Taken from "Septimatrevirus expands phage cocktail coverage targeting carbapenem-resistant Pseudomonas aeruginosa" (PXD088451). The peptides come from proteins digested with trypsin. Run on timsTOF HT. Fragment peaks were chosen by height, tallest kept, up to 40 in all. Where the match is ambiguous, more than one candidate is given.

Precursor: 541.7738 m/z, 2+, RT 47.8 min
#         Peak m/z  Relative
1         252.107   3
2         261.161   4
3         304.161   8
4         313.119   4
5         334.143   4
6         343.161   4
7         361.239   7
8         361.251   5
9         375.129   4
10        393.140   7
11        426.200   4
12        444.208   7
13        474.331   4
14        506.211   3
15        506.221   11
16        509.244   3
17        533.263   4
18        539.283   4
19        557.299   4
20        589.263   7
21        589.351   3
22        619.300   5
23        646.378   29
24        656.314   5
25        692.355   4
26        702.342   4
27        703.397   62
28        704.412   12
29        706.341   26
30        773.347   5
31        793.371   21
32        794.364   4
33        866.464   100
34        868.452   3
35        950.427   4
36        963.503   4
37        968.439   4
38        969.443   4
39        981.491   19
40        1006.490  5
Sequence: TDYGGDITLK [99%]
Modifications: none; Calculated monoisotopic mass: 1081.5292 Da; Mass error: +3.6 ppm; Explained intensity: 56%; Bonds covered: 7 of 9; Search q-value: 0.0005
Assignments: 343.161 [int(GGDI)], 361.239 [y(3)], 393.140 [int(DYGG)], 474.331 [y(4)], 533.263 [precursor-NH3++], 589.351 [y(5)], 646.378 [y(6)], 703.397 [y(7)], 866.464 [y(8)], 981.491 [y(9)]